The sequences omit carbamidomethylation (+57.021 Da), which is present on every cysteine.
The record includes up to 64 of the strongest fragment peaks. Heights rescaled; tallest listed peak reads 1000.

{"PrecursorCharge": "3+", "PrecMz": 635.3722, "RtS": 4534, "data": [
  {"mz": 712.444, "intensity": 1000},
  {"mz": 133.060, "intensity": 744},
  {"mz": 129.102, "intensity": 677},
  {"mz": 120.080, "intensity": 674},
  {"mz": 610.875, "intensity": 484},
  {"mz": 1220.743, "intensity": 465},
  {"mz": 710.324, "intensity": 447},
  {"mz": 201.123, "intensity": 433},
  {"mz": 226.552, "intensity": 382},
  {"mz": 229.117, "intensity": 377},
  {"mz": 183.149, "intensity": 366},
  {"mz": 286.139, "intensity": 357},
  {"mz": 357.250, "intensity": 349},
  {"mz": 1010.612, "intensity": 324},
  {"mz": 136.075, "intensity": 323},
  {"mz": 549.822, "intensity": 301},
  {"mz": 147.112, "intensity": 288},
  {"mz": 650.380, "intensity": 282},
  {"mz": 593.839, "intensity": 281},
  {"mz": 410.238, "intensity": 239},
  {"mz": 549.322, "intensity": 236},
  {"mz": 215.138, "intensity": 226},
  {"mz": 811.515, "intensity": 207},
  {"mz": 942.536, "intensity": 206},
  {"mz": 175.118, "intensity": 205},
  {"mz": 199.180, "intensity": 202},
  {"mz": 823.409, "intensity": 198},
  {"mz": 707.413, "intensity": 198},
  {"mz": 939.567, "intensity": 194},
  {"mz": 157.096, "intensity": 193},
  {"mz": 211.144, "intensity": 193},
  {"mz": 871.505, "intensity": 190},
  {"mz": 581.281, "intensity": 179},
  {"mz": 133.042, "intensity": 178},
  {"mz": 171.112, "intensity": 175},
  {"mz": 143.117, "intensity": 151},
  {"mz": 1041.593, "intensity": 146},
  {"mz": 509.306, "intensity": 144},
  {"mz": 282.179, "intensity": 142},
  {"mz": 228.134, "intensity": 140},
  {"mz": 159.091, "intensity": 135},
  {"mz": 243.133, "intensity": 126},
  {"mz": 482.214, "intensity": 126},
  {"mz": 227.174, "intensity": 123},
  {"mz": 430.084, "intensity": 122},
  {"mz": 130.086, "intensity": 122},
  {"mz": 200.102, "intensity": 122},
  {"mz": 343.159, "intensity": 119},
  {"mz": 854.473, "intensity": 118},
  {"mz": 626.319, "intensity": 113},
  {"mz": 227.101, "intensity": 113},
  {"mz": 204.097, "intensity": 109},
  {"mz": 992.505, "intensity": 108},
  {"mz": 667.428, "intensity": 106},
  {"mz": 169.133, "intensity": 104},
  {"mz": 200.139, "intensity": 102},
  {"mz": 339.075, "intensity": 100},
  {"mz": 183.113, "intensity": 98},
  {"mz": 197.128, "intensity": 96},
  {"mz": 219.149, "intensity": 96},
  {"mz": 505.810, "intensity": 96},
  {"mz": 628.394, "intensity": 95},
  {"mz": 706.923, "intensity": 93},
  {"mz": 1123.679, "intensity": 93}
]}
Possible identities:
1. GDLGVEIPIAQVPIAQKR, almost certain
Modifications: none | Elemental formula: C85H146N24O25 | Share of listed intensity explained: 28% | Bonds covered: 10 of 17 | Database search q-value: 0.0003 | Protein match: Pyruvate kinase (Ferpe_1273, H9UCW0) | Position in protein: 239-256 | Taxon: Fervidobacterium pennivorans | Observed mass: 1903.095 Da
Assignments: 175.118 (y1), 282.179 (internal-PIA), 286.139 (b3), 343.159 (b4), 410.238 (internal-PIAQ), 505.810 (y9^2+), 509.306 (internal-PIAQV), 610.875 (y11^2+), 667.428 (y12^2+), 712.444 (y6), 811.515 (y7), 939.567 (y8), 1010.612 (y9), 1123.679 (y10), 1220.743 (y11)

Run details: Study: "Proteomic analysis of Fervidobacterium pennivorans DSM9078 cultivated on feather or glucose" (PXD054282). Sample: Fervidobacterium pennivorans DSM 9078. Experimental condition: strain: DSM 9078; genome: CP003260. Digest: trypsin. Which instrument? Orbitrap Exploris 480.